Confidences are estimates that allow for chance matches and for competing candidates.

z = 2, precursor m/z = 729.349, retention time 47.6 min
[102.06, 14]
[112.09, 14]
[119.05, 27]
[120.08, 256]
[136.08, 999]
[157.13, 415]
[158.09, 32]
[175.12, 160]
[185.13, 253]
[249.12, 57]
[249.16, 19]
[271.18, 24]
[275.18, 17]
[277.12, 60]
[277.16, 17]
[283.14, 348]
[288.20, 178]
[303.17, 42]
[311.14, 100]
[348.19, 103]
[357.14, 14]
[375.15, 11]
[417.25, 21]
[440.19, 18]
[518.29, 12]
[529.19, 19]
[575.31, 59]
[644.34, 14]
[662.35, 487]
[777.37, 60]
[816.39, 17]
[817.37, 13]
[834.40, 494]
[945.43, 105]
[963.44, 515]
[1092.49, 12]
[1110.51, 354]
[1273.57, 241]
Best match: AIYFEGDSGTELR (50%); else ALYFEGDSGTELR (50%)
The I/L forms fit the peaks equally well.
Observed mass: 1456.683 Da
What each peak is, taking the likeliest candidate: 102.06: Imm-E; 112.09: Imm-R-NH3; 120.08: Imm-F; 136.08: Imm-Y; 157.13: a2; 158.09: y1-NH3; 175.12: y1; 185.13: b2; 249.12: int(FE-CO); 249.16: int(IY-CO); 271.18: y2-NH3; 277.12: int(FE); 277.16: int(IY); 283.14: int(YF-CO); 288.20: y2; 311.14: int(YF); 348.19: b3; 375.15: int(SGTE); 417.25: y3; 440.19: int(YFE); 518.29: y4; 575.31: y5; 644.34: y6-H2O; 662.35: y6; 777.37: y7; 816.39: y8-H2O; 817.37: y8-NH3; 834.40: y8; 945.43: y9-H2O; 963.44: y9; 1092.49: y10-H2O; 1110.51: y10; 1273.57: y11

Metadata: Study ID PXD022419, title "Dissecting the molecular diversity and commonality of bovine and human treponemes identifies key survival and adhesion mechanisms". Comparative genomics of bovine digital dermatitis treponemes, human treponemes and a bovine gastrointestinal treponeme, supported by shotgun proteomics of the sequenced strains grown in routine culture. Proteomes were used to confirm expression of genes unique to bovine strains, such as the phosphate utilisation cluster and the mannuronic acid sugar pathway. Sample details: material: cell pellet. The peptides result from digestion with trypsin. Data were collected on Q Exactive.